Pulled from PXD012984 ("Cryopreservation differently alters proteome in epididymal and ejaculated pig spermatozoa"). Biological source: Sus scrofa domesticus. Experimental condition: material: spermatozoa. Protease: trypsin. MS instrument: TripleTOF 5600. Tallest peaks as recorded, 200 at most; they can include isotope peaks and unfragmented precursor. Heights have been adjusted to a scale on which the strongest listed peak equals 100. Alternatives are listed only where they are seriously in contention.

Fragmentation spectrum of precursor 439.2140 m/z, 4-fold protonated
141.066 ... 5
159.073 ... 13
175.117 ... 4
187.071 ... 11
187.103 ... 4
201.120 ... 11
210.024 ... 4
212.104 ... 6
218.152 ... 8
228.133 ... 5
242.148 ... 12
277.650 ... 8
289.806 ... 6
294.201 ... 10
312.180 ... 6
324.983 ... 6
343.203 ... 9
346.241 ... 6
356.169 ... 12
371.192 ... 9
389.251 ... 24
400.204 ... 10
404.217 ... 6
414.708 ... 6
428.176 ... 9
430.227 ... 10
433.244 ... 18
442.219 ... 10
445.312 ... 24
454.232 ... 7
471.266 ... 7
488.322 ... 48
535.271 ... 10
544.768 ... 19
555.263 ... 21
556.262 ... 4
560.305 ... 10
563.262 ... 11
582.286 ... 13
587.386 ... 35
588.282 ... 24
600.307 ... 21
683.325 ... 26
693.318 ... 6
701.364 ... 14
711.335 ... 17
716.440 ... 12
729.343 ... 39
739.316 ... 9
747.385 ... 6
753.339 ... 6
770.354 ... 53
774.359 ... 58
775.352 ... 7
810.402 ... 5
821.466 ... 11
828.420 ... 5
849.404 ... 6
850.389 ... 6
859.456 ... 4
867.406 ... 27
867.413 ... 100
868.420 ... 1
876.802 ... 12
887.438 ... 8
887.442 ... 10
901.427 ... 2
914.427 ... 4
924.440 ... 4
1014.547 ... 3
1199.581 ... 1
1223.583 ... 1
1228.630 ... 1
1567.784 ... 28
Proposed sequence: DAGRYPNLPSQDQHR
Posterior probability: 99%
Mods: none
Monoisotopic mass: 1752.8292 Da
Precursor error: -1.3 ppm
Matched intensity: 31%
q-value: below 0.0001
Observed mass: 1752.827 Da
Residues the ladder does not order: D1-A2, G3-Y5, P6-N7, D12-Q13
Annotated peaks:
* 175.117 = y1
* 312.180 = y2
* 555.263 = y4
* 683.325 = y5
* 770.354 = y6
* 867.406 = y7
* 289.806 = y7 3+
* 1567.784 = y13
* 187.071 = b2
* 563.262 = b5
* 774.359 = b7
* 887.438 = b8
* 1199.581 = b11
* 753.339 = y6-NH3
* 849.404 = y7-H2O
* 850.389 = y7-NH3
* 159.073 = a2
* 428.176 = internal PSQD
* 556.262 = y4 M+1